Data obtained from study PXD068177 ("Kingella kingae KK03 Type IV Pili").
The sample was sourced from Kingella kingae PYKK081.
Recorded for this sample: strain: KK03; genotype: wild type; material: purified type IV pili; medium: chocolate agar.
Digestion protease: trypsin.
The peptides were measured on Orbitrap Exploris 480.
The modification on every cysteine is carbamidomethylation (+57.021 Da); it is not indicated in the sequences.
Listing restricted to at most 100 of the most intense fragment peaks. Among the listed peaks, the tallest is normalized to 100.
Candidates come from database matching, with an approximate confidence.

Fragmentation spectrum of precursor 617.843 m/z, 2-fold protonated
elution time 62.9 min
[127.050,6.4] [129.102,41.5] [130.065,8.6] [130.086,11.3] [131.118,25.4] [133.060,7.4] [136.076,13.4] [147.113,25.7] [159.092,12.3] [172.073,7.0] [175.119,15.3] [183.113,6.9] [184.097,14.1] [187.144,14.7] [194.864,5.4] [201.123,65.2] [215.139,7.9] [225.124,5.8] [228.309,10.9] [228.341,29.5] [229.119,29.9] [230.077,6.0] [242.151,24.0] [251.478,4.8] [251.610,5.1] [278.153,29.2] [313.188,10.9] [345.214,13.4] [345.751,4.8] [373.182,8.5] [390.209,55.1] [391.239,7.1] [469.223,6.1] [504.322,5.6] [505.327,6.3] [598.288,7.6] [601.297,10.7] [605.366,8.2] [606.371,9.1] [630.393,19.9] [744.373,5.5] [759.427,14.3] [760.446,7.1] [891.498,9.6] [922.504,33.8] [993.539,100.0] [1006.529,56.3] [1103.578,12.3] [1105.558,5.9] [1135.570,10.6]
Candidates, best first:
1. LQAYEGVVISR, probability 99%
Bond coverage: 4 of 10
Organism: Kingella kingae
Precursor neutral mass: 1233.671 Da
Fragment annotation: 175.119 [y1] | 630.393 [y6] | 922.504 [y8] | 993.539 [y9] | 242.151 [b2] | 313.188 [b3] | 1103.578 [y10-H2O] | 225.124 [b2-NH3] | 136.076 [immonium Y]